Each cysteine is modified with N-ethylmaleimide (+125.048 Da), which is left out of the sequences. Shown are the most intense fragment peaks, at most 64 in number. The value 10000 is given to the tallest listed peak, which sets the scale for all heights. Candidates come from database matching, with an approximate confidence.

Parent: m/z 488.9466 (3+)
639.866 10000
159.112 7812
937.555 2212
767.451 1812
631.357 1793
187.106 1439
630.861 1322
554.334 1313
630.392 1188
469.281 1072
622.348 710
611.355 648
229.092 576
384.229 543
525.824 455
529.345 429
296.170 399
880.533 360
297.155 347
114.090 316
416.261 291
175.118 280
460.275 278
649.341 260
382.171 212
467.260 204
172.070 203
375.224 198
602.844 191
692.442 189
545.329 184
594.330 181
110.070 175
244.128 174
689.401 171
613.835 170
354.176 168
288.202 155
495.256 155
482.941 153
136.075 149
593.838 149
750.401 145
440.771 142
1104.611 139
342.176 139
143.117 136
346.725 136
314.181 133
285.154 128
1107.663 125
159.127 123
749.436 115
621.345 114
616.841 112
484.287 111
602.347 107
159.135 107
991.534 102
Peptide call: SVGNGIGLHTLQLR
Confidence in the match: 99%
Lower-ranked matches: nothing close
Calculated monoisotopic mass: 1463.8209 Da
Precursor mass error: -2.0 ppm
Explained intensity: 88%
Bonds covered: 13 of 13
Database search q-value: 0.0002
Residues whose order the peaks leave open: none
Peak annotations: 110.070 (immonium H), 159.112 (a2), 172.070 (internal GN), 175.118 (y1), 187.106 (b2), 229.092 (internal GNG), 244.128 (b3), 285.154 (internal NGI), 288.202 (y2), 342.176 (internal GNGI), 375.224 (y6-H2O^2), 384.229 (y6^2), 416.261 (y3), 440.771 (y7^2), 460.275 (y8-H2O^2), 469.281 (y8^2), 482.941 (p-H2O^3), 525.824 (y9^2), 529.345 (y4), 545.329 (y10-H2O^2), 554.334 (y10^2), 602.347 (y11-H2O^2), 602.844 (y11-NH3^2), 611.355 (y11^2), 630.392 (y5), 630.861 (y12-H2O^2), 631.357 (y12-NH3^2), 639.866 (y12^2), 689.401 (y13^2), 749.436 (y6-H2O), 767.451 (y6), 880.533 (y7), 937.555 (y8), 1107.663 (y10)

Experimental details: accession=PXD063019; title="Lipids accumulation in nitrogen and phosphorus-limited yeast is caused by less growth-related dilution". Species listed for the study: Yarrowia lipolytica and Rhodotorula toruloides. Sample details: strain: IFO0880; material: cells; method: label-free data-dependent acquisition, Orbitrap Fusion Lumos. Enzyme: trypsin. Note that fragmentation was by HCD.